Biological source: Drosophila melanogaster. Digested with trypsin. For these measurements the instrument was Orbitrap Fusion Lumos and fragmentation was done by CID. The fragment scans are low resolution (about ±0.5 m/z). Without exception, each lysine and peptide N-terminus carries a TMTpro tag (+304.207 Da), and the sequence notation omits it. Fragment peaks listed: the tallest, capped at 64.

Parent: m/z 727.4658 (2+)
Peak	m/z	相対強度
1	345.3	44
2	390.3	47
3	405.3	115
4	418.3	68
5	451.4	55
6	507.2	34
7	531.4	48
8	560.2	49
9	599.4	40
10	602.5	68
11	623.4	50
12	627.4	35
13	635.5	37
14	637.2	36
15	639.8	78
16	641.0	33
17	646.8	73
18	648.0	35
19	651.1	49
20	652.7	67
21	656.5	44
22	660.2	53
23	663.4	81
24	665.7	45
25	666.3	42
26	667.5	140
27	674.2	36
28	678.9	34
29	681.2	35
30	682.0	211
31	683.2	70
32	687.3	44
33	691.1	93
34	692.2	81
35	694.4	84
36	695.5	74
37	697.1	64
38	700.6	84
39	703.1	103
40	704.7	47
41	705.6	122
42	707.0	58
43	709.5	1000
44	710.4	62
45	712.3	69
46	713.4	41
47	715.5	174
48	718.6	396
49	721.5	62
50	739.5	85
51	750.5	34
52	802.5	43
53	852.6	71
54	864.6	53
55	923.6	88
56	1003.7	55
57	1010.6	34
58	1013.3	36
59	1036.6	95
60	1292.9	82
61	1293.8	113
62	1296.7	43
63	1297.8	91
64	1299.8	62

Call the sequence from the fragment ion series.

The uncharged mass of the precursor at m/z 727.4658 (2+) is 1452.917 Da.

y series, read from the C-terminus, beginning at water plus a proton (19.018):
y1 451.4: +432.4 = K(+304.21)
y? 739.5: +288.1 = a gap of unknown composition
y? 852.6: +113.1 = L/I
y? 923.6: +71.0 = A
y? 1036.6: +113.0 = L/I
MH+ minus the last y ion: 417.3 = L/I with the terminal +304.21

b series, N-terminal end first, starting from the mass of a proton (1.007):
b1 418.3: +417.3 = L/I with the terminal +304.21
b2 531.4: +113.1 = L/I
b3 602.5: +71.1 = A
b4 715.5: +113.0 = L/I
b5 802.5: +87.0 = S
b7 1003.7: +201.2 = possibly N + S (order not shown)
MH+ - H2O - last b ion: 432.2 = K(+304.21)

From these steps alone: LLALS[201.2]K. Mass does not tell L from I, so L stands for either.

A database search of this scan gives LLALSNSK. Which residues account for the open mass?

201.2 Da is NS, whose residues add up to 201.075.
Whole peptide: calculated 1452.916 Da, measured 1452.917.

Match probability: 0.98
Fragment annotation:
718.6: parent-H2O++
715.5: b4
1036.6: y7
923.6: y6
739.5: y4
852.6: y5
418.3: b1
602.5: b3
721.5: y4-H2O
451.4: y1
1003.7: b7
531.4: b2
390.3: a1
802.5: b5
635.5: y3-NH3